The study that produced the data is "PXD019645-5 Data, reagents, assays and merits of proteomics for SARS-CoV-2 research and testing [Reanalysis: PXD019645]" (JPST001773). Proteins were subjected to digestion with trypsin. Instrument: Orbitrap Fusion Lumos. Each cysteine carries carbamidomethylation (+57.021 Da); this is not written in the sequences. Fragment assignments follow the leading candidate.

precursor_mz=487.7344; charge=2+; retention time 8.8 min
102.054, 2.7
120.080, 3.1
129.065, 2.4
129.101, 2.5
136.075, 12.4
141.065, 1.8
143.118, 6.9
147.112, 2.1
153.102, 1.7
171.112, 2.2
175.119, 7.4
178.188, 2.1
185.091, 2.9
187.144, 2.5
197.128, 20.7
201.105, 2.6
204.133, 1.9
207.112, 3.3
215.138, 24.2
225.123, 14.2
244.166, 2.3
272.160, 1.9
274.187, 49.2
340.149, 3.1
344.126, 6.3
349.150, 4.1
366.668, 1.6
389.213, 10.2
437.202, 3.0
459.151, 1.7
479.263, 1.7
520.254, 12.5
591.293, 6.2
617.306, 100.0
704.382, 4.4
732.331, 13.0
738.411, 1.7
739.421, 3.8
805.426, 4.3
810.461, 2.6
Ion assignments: 175.119 y1 +R, 274.187 y2 +V, 389.213 y3 +D, 520.254 y4 +M, 617.306 y5 +P, 732.331 y6 +D, 366.668 y6^2+, 225.123 b2-H2O, 340.149 b3-H2O, 437.202 b4-H2O, 102.054 a1, 215.138 a2, 344.126 DPM internal, 459.151 DPMD internal
Proposed peptide: ELDPMDVR
Posterior probability: 99%
Mods: none
Explained intensity: 71%
Cleavages seen: 6 of 7
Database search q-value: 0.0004